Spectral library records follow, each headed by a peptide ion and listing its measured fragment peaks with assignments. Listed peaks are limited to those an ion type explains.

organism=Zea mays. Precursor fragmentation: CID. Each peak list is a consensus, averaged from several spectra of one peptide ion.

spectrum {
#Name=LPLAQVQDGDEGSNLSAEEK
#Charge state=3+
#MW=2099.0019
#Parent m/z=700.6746
#m/z  relative abundance  annotation
276.153  279  y2
476.236  442  y4
523.326  826  b5
563.268  569  y5
622.391  512  b6
676.351  999  y6
750.453  339  b7
790.395  350  y7
877.427  307  y8
917.422  294  y9-NH3
934.437  686  y9
}
Confidence: 0.99

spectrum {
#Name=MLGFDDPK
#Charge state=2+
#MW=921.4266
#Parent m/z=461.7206
#m/z  relative abundance  annotation
217.132  144  a2
226.152  81  y2-H2O
244.161  374  y2
245.123  19  b2
302.149  52  b3
320.117  21  internal-GFD
359.186  17  y3
378.121  37  internal-FDD
435.147  50  internal-GFDD
449.215  37  b4
474.211  76  y4
603.261  22  y5-H2O
621.281  102  y5
660.292  23  y6-H2O
678.297  999  y6
791.383  455  y7
}
Confidence: 0.99

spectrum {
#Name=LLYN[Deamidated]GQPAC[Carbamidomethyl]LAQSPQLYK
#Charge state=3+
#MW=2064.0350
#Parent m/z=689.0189
#m/z  relative abundance  annotation
310.171  260  y2
464.167  227  internal-YN[Deamidated]GQ
467.752  172  y8++
505.253  118  b4
562.274  188  b5
648.362  579  y5
735.395  882  y6
830.430  112  a8
845.436  93  y7-H2O
846.429  282  y7-NH3
858.426  489  b8
863.449  999  y7
911.419  233  y16-NH3++
917.448  179  y8-NH3
919.934  327  y16++
920.429  424  y16++ 13C
934.487  851  y8
1018.459  558  b9
1047.572  411  y9
1131.536  188  b10
1207.609  113  y10
1375.693  115  y12
}
Confidence: 0.99

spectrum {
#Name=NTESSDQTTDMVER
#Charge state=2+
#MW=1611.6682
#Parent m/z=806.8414
#m/z  relative abundance  annotation
216.099  193  b2
304.155  447  y2
327.122  217  b3-H2O
432.166  390  b4
634.213  347  b6
634.772  188  y11++
649.282  192  y5
740.795  239  y13-H2O++
744.265  176  b7-H2O
749.806  212  y13++
750.336  999  y6
762.294  352  b7
797.828  832  precursor-H2O++
851.382  765  y7
964.368  236  b9
979.444  197  y8
1181.494  418  y10
}
Confidence: 0.99